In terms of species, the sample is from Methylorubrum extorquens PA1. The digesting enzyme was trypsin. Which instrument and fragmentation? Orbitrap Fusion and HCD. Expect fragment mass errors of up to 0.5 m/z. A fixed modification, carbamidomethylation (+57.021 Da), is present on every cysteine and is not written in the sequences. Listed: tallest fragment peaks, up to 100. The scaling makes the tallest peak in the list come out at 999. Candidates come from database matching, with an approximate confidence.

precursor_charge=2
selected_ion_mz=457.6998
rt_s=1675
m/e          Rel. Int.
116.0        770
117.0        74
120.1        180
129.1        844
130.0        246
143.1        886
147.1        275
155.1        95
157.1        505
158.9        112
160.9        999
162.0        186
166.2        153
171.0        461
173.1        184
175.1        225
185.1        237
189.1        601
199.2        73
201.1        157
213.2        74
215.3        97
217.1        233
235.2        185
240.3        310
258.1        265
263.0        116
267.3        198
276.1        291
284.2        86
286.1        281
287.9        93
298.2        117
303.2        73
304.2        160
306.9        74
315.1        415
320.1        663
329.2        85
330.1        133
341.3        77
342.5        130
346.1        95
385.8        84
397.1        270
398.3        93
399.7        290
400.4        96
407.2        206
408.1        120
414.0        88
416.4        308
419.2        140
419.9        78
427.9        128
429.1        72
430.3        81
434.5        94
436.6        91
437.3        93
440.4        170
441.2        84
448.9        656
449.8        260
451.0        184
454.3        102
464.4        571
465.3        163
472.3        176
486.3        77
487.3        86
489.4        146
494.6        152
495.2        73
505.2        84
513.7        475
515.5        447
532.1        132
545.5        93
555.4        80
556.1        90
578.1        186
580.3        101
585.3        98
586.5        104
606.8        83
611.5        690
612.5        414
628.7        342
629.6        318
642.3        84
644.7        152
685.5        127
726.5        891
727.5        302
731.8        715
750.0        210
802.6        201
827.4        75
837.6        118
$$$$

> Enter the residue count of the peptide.
The peptide is 8 residues long.

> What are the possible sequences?
STDFGMEK
Assignment confidence: 99%
Runners-up: -

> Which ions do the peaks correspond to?
mz,ion
120.1,F immonium
147.1,y_1+
189.1,b_2+
276.1,y_2+ or a_3+
286.1,b_3-H2O+
304.2,b_3+
407.2,y_3+
448.9,parent-H2O++
464.4,y_4+
465.3,y_4+ isotope
611.5,y_5+
726.5,y_6+
727.5,y_6+ isotope
827.4,y_7+

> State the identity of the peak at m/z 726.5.
The signal at m/z 726.5 is annotated y_6+: the last 6 residues (DFGMEK), charge 1+.

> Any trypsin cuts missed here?
The peptide contains none.